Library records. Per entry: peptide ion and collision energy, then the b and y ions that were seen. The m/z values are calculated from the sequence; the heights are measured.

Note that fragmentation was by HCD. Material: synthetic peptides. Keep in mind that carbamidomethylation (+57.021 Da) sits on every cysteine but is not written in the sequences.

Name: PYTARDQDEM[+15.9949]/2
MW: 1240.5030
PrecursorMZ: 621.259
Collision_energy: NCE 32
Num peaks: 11
166.053 100 y1
261.123 23 b2
295.096 4 y2
474.215 9 b8^2
538.736 11 b9^2
704.336 7 b6
880.346 11 y7
947.422 28 b8
981.394 56 y8
1076.464 37 b9
1144.458 27 y9

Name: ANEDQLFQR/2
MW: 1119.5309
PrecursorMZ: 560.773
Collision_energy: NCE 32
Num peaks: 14
175.119 37 y1
186.087 70 b2
303.178 43 y2
315.130 14 b3
430.157 10 b4
450.246 100 y3
525.254 2 y8^2
558.215 4 b5
563.330 70 y4
671.299 3 b6
691.389 67 y5
806.416 83 y6
935.458 75 y7
1049.501 4 y8

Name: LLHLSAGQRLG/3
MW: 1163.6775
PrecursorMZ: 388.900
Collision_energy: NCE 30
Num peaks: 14
189.123 24 y2
227.175 8 b2
265.656 3 y5^2
345.224 29 y3
364.234 61 b3
469.762 24 y9^2
473.283 34 y4
477.318 7 b4
526.304 6 y10^2
530.305 100 y5
564.350 13 b5
601.342 30 y6
688.374 42 y7
801.458 36 y8

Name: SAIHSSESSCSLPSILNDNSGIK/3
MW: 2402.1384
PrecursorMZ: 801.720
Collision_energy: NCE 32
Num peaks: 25
147.113 15 y1
159.076 4 b2
260.197 4 y2
317.218 7 y3
400.183 2 b8^2
404.250 6 y4
409.219 12 b4
443.699 8 b9^2
496.251 11 b5
518.293 19 y5
579.312 42 y11^2
583.283 6 b6
633.320 14 y6
635.854 3 y12^2
712.326 18 b7
747.363 36 y7
799.358 14 b8
860.447 42 y8
886.390 9 b9
973.531 16 y9
1046.421 7 b10
1060.563 26 y10
1133.453 26 b11
1157.616 100 y11
1246.537 12 b12

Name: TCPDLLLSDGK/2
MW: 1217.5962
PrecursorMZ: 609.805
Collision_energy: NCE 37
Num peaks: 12
147.113 9 y1
204.134 56 y2
262.086 70 b2
319.161 29 y3
406.193 89 y4
479.266 9 y9^2
519.277 83 y5
559.282 3 y10^2
632.361 38 y6
745.445 36 y7
860.472 29 y8
957.525 100 y9

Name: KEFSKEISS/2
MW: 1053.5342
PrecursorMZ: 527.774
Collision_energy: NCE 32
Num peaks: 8
106.050 39 y1
193.082 100 y2
258.145 25 b2
306.166 4 y3
375.195 21 b6^2
405.213 25 b3
431.737 14 b7^2
492.245 100 b4

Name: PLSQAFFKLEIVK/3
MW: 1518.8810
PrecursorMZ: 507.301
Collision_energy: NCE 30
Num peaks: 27
147.113 34 y1
211.144 20 b2
246.181 18 y2
298.176 6 b3
359.265 8 y3
365.247 4 y6^2
426.235 9 b4
438.781 5 y7^2
488.308 10 y4
497.272 19 b5
512.315 7 y8^2
516.797 3 b9^2
547.834 10 y9^2
581.319 11 b10^2
601.392 26 y5
611.863 8 y10^2
637.861 6 b11^2
644.340 12 b6
655.379 100 y11^2
711.921 57 y12^2
729.487 20 y6
791.409 7 b7
876.555 23 y7
919.504 2 b8
1023.624 14 y8
1094.661 18 y9
1161.630 5 b10

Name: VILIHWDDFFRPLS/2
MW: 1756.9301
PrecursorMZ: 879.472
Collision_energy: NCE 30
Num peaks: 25
110.071 27 imm(H)
213.160 84 b2
316.187 12 y3
326.244 100 b3
439.328 14 b4
472.288 9 y4
576.387 28 b5
619.356 7 y5
660.312 94 y10^2
716.854 15 y11^2
721.883 9 b11^2
762.466 8 b6
766.425 33 y6
773.396 25 y12^2
826.951 4 b13^2
829.938 6 y13^2
877.493 3 b7
881.452 25 y7
992.520 7 b8
996.479 46 y8
1182.558 93 y9
1319.617 70 y10
1432.701 15 y11
1442.758 3 b11
1545.785 6 y12

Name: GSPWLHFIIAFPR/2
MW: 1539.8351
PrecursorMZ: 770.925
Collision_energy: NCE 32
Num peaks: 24
175.119 7 y1
242.114 5 b3
272.172 12 y2
419.240 8 y3
428.193 9 b4
490.277 13 y4
500.790 19 y8^2
541.277 9 b5
557.332 8 y9^2
603.361 18 y5
678.336 9 b6
698.898 45 y11^2
716.445 34 y6
742.414 3 y12^2
825.404 8 b7
863.514 68 y7
938.488 3 b8
1000.573 100 y8
1051.572 2 b9
1113.657 33 y9
1122.609 3 b10
1269.678 2 b11
1299.736 12 y10
1396.789 2 y11